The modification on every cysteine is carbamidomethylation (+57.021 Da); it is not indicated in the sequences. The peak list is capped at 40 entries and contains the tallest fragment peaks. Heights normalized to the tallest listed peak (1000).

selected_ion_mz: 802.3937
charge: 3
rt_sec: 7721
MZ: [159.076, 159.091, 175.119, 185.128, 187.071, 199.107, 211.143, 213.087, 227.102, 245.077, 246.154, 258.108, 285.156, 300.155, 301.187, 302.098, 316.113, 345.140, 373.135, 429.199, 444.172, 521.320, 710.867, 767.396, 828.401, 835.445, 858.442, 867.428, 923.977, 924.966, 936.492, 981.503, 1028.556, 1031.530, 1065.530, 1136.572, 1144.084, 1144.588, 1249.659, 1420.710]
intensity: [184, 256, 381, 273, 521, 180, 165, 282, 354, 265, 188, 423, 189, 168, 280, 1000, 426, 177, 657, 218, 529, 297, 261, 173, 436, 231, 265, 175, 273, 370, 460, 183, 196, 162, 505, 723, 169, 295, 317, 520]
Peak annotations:
mz,ion
159.076,a2
175.119,y1
185.128,internal AI
187.071,b2
245.077,internal DE
246.154,y2
258.108,internal DAA
285.156,internal LGN
300.155,internal AID
302.098,b3
316.113,internal DEA
345.140,a4
373.135,b4
429.199,internal AIDE
444.172,b5
521.320,y4
710.867,y13^2
767.396,y14^2
835.445,y7
858.442,y16-H2O^2
867.428,y16^2
924.966,y17^2
936.492,y8
981.503,y18^2
1065.530,y9
1136.572,y10
1249.659,y11
1420.710,y13
Sequences that fit:
1) ADDAAIDEALGNLAETAQDFKAR | very strong
PTMs: none | Theoretical neutral mass: 2404.1506 Da | Error: +3.6 ppm | Intensity explained: 77% | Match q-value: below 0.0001 | Organism: Ruegeria pomeroyi | Precursor neutral mass: 2404.159 Da

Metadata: Organisms in this study: Alteromonas macleodii and Ruegeria pomeroyi DSS-3. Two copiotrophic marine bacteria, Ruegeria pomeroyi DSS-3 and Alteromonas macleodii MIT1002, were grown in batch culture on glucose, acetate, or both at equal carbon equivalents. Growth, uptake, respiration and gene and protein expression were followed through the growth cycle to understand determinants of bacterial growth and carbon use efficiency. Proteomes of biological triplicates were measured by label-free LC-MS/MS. Recorded for this sample: strain: DSS-3; material: cells; medium: acetate. enzyme=trypsin. Mass spectrometer: Orbitrap Fusion.